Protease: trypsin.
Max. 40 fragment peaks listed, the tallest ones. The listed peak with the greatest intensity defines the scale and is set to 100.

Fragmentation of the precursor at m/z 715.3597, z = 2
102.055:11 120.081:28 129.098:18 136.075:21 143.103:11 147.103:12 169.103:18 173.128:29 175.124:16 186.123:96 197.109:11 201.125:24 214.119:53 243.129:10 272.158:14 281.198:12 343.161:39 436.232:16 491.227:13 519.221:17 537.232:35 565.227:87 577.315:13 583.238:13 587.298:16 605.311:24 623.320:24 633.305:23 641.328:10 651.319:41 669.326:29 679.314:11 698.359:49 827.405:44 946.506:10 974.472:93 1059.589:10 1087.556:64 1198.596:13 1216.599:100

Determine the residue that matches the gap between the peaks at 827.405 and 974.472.
Gap: 147.067 | Match: phenylalanine (F) | Residue mass: 147.068

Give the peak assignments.
ion	m/z
y3 +FNR	436.23
y5 +YV	698.36
y6 +E	827.41
y7 +F	974.47
y8 +L	1087.56
y9 +E	1216.60
b2 +NV	214.12
b3 +E	343.16
y9-H2O	1198.60
a2	186.12
immonium E	102.06
immonium F	120.08
immonium Y	136.08

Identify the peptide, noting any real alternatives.
NVELFEYVFNR - 99%

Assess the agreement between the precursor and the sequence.
m/z calculated: 715.3592. Resulting error: +0.8 ppm.

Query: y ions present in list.
y3, y5, y6, y7, y8 and y9.